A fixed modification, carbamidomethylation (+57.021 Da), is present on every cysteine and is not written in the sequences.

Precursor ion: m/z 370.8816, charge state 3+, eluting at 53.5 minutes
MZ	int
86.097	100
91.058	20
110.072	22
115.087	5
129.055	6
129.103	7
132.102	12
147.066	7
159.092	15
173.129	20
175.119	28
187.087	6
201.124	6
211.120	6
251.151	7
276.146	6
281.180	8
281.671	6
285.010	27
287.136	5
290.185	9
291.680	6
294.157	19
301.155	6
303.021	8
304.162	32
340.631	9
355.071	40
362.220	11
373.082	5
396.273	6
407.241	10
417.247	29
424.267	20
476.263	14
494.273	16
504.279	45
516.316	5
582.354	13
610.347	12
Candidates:
1. GVHLSISLER	0.99
Modifications: none
Molecular formula: C48H83N15O15
Explained intensity: 58%
Bond coverage: 7 of 9
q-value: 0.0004
Measured neutral mass: 1109.623 Da
Peak identities:
86.097 → imm L/I
110.072 → imm H
129.103 → a2
173.129 → int LS-CO
175.119 → y1
201.124 → int LS
251.151 → int HL
276.146 → b3-H2O
287.136 → y2-NH3
294.157 → b3
304.162 → y2
407.241 → b4
417.247 → y3
476.263 → b5-H2O
494.273 → b5
504.279 → y4

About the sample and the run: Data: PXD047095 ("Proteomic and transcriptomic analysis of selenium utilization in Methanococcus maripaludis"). The origin of the sample is Methanococcus maripaludis. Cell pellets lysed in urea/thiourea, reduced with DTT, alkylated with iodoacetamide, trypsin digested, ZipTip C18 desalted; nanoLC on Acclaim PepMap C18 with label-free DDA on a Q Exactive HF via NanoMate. Recorded for this sample: strain: JJ (DSM 2067); genome: CP026606; material: cells; medium: McSe medium. The digest was prepared with trypsin. Fragmentation was carried out by HCD.